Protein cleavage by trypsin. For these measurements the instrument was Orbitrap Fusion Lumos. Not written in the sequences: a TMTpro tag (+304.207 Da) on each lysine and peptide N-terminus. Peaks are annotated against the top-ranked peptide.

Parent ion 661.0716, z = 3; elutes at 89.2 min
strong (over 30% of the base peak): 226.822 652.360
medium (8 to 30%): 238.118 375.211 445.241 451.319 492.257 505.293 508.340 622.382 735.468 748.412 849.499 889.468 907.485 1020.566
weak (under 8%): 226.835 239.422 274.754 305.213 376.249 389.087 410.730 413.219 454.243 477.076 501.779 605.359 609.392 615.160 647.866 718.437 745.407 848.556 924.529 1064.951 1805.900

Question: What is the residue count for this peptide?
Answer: The peptide is 13 residues long.

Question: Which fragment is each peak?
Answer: y(1) +K at 451.319, y(2) +G at 508.340, y(3) +N at 622.382, y(4) +L at 735.468, y(5) +I at 848.556, b(1) +A at 376.249, b(2) +E at 505.293, b(3) +F at 652.360, b(6) +PAS at 907.485, b(7) +L at 1020.566, y(3)-NH3 at 605.359, y(4)-NH3 at 718.437, b(6)-H2O at 889.468, cleaved tag at 305.213

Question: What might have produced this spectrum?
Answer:
- AEFPASLLILNGK [99%]

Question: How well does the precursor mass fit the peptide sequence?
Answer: Calculated m/z: 661.0708; error: +1.2 ppm.

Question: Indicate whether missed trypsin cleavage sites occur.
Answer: No, none.

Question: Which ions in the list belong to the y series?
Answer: y1, y2, y3, y4 and y5.

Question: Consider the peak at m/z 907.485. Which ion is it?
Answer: You are looking at b(6) at m/z 907.485, which corresponds to the first 6 residues (AEFPAS), charge 1+.